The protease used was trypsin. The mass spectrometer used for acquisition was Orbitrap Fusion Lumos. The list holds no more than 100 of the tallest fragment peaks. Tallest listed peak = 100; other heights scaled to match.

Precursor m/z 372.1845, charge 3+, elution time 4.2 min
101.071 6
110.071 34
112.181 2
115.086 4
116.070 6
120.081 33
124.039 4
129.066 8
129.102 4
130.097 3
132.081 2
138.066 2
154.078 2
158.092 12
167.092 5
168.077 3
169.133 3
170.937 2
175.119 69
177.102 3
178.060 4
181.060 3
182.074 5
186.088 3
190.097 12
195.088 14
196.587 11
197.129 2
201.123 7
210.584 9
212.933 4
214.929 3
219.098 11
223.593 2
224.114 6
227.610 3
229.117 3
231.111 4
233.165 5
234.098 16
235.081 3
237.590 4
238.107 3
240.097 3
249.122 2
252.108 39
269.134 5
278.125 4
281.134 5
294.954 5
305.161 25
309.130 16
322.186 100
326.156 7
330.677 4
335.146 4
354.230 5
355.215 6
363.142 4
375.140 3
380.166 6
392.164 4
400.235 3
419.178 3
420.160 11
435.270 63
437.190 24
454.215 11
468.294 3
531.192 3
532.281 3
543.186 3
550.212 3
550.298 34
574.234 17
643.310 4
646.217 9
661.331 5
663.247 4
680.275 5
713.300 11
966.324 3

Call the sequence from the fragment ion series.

For the precursor at m/z 372.1845 in charge state 3+, the neutral mass is 1113.532 Da.

y series, C-terminal end first, starting from the mass of water plus a proton (19.018):
y1 175.119: +156.101 = R
y2 322.186: +147.067 = F
y3 435.270: +113.084 = L/I
y4 550.298: +115.028 = D
Last y -> MH+ (whole peptide): 564.24 = a gap, not read here

Beginning at a proton (1.007), read the b ions from the N-terminus:
b(n) 252.108: +251.101 = a gap that could be H + N
b(n) 309.130: +57.022 = G
b(n) 437.190: +128.060 = Q
b(n) 680.275: +243.085 = a gap that could be D + Q, or E + N, or G + W
Remainder from the last b ion to MH+ minus water: 416.25 = a gap, not read here

Given the precursor mass, the b ion at 437.190 and the y ion at 550.298 break bonds that are 128.06 apart: Q

So far the sequence reads [gap 251.101]GQQDLFR, with masses in place of the unread parts. L is written for L/I.

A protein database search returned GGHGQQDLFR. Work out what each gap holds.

Gap 251.101 -> GGH (251.102)
Whole peptide: calculated 1113.532 Da, measured 1113.532.

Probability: 99%
Assignments:
- y1, 175.119
- y2, 322.186
- y3, 435.270
- y4, 550.298
- b3, 252.108
- b4, 309.130
- b5, 437.190
- b5²⁺, 219.098
- b7, 680.275
- y1-NH3, 158.092
- y2-NH3, 305.161
- y5-NH3, 661.331
- y5-H2O²⁺, 330.677
- b3-H2O, 234.098
- b5-H2O, 419.178
- b5-NH3, 420.160
- b5-NH3²⁺, 210.584
- b7-NH3, 663.247
- a3, 224.114
- a4, 281.134
- internal GH-CO, 167.092
- internal GQ, 186.088
- internal GH, 195.088
- internal DL-CO, 201.123
- internal DL, 229.117
- internal GHGQ, 380.166
- immonium Q, 101.071
- immonium H, 110.071
- immonium F, 120.081